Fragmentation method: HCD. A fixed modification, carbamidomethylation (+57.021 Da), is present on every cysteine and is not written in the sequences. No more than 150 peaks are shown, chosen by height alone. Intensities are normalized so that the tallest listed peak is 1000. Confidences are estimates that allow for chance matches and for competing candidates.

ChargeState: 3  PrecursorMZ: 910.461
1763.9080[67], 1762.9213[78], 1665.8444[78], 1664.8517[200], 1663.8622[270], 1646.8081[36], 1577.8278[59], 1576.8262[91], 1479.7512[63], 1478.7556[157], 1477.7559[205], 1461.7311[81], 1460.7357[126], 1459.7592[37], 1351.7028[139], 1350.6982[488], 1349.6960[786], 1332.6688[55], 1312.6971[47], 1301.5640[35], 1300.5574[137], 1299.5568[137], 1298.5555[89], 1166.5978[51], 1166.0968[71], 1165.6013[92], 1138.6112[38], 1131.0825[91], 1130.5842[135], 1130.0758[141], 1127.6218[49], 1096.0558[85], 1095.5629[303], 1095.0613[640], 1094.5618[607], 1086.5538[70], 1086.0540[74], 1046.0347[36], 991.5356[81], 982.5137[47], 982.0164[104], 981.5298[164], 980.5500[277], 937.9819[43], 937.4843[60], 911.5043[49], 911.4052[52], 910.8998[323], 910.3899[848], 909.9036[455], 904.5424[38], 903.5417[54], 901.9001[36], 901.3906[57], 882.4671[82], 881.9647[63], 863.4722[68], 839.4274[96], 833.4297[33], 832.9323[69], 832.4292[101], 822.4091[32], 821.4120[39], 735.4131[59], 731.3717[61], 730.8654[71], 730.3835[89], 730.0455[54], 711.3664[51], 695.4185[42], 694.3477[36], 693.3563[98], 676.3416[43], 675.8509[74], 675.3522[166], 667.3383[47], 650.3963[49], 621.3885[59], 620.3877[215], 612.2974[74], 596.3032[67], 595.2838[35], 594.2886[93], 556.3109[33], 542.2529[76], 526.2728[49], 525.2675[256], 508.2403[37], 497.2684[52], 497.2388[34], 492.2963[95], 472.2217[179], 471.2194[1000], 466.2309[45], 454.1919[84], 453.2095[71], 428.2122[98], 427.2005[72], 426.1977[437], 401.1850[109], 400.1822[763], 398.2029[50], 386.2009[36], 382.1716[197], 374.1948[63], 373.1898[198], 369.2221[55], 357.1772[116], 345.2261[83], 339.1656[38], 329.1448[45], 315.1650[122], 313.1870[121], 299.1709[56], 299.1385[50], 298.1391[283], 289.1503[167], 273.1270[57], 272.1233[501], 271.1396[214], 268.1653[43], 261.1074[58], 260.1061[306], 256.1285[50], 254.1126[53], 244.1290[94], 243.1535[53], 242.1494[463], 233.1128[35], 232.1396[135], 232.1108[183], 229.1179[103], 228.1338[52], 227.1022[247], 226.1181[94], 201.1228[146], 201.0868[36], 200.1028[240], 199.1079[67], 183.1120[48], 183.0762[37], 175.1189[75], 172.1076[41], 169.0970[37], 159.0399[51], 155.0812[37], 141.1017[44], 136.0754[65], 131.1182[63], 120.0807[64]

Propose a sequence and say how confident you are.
{"(carb)-DLQAAPEAQVSVQPNFQQDKFLGR": "almost certain, 99%"}

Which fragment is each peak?
175.1189 y(1); 232.1396 y(2); 345.2261 y(3); 492.2963 y(4); 620.3877 y(5); 735.4131 y(6); 863.4722 y(7); 991.5356 y(8); 1138.6112 y(9); 1349.6960 y(11); 675.3522 y(11)(2+); 1576.8262 y(13); 1663.8622 y(14); 832.4292 y(14)(2+); 1762.9213 y(15); 881.9647 y(15)(2+); 1046.0347 y(18)(2+); 1094.5618 y(19)(2+); 1130.0758 y(20)(2+); 1165.6013 y(21)(2+); 159.0399 b(1); 272.1233 b(2); 400.1822 b(3); 471.2194 b(4); 542.2529 b(5); 1332.6688 y(11)-NH3; 1459.7592 y(12)-H2O; 1460.7357 y(12)-NH3; 730.3835 y(12)-H2O(2+); 730.8654 y(12)-NH3(2+); 1646.8081 y(14)-NH3; 937.4843 y(16)-NH3(2+); 1086.0540 y(19)-NH3(2+); 254.1126 b(2)-H2O; 382.1716 b(3)-H2O; 453.2095 b(4)-H2O; 454.1919 b(4)-NH3; 244.1290 a(2); 141.1017 AP-CO internal; 169.0970 AP internal; 172.1076 QA-CO internal; 183.0762 EA-H2O internal; 199.1079 PE-CO internal; 200.1028 QA internal; 201.0868 EA internal; 226.1181 QP internal; 227.1022 PE internal; 228.1338 QV internal; 242.1494 LQ internal; 271.1396 QAA internal; 298.1391 APE internal; 299.1709 AQV internal; 313.1870 LQA internal; 315.1650 QVS internal; 329.1448 EAQ internal; 386.2009 AQVS internal; 426.1977 PEAQ internal; 428.2122 EAQV internal; 525.2675 PEAQV internal; 612.2974 PEAQVS internal; 120.0807 imm. F; 243.1535 LQ internal M+1; 273.1270 b(2) M+1; 401.1850 b(3) M+1; 427.2005 PEAQ internal M+1; 472.2217 b(4) M+1; 526.2728 PEAQV internal M+1; 621.3885 y(5) M+1; 675.8509 y(11)(2+) M+1; 731.3717 y(12)-NH3(2+) M+1; 832.9323 y(14)(2+) M+1; 833.4297 y(14)(2+) M+2; 882.4671 y(15)(2+) M+1; 937.9819 y(16)-NH3(2+) M+1; 1086.5538 y(19)-NH3(2+) M+1; 1095.0613 y(19)(2+) M+1; 1095.5629 y(19)(2+) M+2; 1096.0558 y(19)(2+) M+3; 1130.5842 y(20)(2+) M+1; 1131.0825 y(20)(2+) M+2; 1166.0968 y(21)(2+) M+1; 1166.5978 y(21)(2+) M+2; 1350.6982 y(11) M+1; 1351.7028 y(11) M+2; 1461.7311 y(12)-NH3 M+1; 1577.8278 y(13) M+1; 1664.8517 y(14) M+1; 1665.8444 y(14) M+2

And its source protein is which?
Prostaglandin-H2 D-isomerase (PTGDS, P41222), residues 19 to 42.